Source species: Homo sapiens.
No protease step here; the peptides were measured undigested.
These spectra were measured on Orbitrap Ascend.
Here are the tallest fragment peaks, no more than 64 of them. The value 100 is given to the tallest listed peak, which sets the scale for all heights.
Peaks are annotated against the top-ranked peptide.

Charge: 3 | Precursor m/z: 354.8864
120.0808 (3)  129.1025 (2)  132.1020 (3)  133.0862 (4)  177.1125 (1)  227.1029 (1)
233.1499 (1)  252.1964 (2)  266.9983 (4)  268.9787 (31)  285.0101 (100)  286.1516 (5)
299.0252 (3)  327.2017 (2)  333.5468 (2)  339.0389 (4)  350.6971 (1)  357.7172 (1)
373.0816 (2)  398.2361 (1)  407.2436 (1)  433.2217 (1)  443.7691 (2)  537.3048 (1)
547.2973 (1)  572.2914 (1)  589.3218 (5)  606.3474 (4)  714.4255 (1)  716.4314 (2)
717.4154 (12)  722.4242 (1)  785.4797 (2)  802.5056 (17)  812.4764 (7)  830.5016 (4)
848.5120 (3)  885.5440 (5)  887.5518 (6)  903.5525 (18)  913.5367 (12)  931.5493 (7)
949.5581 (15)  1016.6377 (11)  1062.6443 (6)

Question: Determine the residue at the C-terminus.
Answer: The residue is leucine or isoleucine (L/I).

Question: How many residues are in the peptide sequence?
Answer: Length: 8 residues.

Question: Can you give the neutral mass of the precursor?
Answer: Applying (m/z − 1.00728) × 3 yields 1061.637 Da.

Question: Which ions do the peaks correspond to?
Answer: 132.1020 y1, 233.1499 y2, 286.1516 b2, 433.2217 b3, 589.3218 b4, 717.4154 b5, 830.5016 b6, 931.5493 b7, 572.2914 b4-NH3, 350.6971 b5-NH3 2+, 407.2436 b6-NH3 2+, 913.5367 b7-H2O, 802.5056 a6, 903.5525 a7, 1062.6443 precursor, 120.0808 F immonium

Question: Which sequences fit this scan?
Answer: REFRKLTL
Match confidence: high, 99%
Runners-up: none found

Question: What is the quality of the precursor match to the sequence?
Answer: theoretical_mz=354.8855; error=+2.6 ppm.

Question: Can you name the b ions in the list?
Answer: b2, b3, b4, b5, b6 and b7.

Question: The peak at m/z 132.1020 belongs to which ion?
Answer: For m/z 132.1020, the assignment is y1: the last residue (L), charge 1+.